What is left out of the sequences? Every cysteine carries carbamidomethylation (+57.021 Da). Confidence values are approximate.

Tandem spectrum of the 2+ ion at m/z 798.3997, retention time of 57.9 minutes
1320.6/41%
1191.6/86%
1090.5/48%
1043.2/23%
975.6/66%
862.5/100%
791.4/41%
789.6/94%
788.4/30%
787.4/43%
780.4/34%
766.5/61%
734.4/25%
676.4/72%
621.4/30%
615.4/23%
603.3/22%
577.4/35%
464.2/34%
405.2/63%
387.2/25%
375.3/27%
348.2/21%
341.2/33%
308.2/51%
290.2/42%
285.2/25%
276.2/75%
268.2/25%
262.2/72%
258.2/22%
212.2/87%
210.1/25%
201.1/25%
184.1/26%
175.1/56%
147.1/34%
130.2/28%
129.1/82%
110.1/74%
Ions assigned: [(175.1, "y1 +R"), (276.2, "y2 +T"), (464.2, "y4 +TS"), (577.4, "y5 +L"), (676.4, "y6 +V"), (791.4, "y7 +D"), (862.5, "y8 +A"), (975.6, "y9 +I"), (1090.5, "y10 +D"), (1191.6, "y11 +T"), (405.2, "b3 +M[Oxidation]KE"), (621.4, "b5 +TD"), (734.4, "b6 +I"), (603.3, "b5-H2O"), (258.2, "b2-H2O or y2-H2O"), (387.2, "b3-H2O or y7-H2O^2"), (1320.6, "y12 or b12"), (789.6, "precursor-H2O^2")]
Top candidate: M[Oxidation]KETDIADVLTSTR
Confidence in the match: confident, 99%
Modified residues: oxidation on M1
Formula: C65H114N18O26S
Mass error: -1.5 ppm
Matched intensity: 51%
Cleavages seen: 10 of 13
Measured neutral mass: 1594.785 Da

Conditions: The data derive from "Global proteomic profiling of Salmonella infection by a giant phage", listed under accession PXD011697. The sample: organism: Salmonella enterica serovar Typhimurium; material: cells; medium: M9CA medium with glucose. The protein sample was treated with trypsin for digestion. The instrument in this experiment was Orbitrap Fusion Lumos. Low-resolution MS/MS; allow 0.5 m/z on fragment masses.